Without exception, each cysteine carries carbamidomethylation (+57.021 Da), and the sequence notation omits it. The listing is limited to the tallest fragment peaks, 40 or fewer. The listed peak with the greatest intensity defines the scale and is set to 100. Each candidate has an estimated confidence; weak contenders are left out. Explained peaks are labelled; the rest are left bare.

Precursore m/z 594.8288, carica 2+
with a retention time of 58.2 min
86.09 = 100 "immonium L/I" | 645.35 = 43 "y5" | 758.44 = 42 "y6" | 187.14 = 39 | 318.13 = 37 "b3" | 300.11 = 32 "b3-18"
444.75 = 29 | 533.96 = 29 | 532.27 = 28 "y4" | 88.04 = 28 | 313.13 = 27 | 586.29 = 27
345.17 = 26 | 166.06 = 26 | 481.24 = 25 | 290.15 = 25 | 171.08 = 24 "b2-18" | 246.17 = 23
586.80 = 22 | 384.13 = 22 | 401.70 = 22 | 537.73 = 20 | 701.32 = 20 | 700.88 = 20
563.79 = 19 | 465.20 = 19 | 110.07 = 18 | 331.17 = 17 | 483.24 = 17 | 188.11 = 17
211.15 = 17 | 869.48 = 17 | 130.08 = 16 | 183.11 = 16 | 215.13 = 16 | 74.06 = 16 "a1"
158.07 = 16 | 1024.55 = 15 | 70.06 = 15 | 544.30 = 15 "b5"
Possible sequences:
- TSEILLLDER (0.90)
Chemical formula: C51H89N13O19
Precursor error: +2.8 ppm
Share of listed intensity explained: 34%
Backbone bonds with an ion: 4 of 9
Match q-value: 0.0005
Protein: DUF7725 domain-containing protein (L484_002581, W9QXQ0)
Location: 619-628
Order not shown by the fragments: T1-E3, L7-R10

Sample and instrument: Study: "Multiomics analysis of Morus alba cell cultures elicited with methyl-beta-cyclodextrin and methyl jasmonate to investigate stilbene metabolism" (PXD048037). Sample from Morus alba. Sample details: material: suspension culture cells; extract: total protein, phenol extraction, tryptic digest; treatment: control (unelicited); time: 72 h. Cleaved with trypsin. Measured on 6550 iFunnel Q-TOF LC/MS (CID).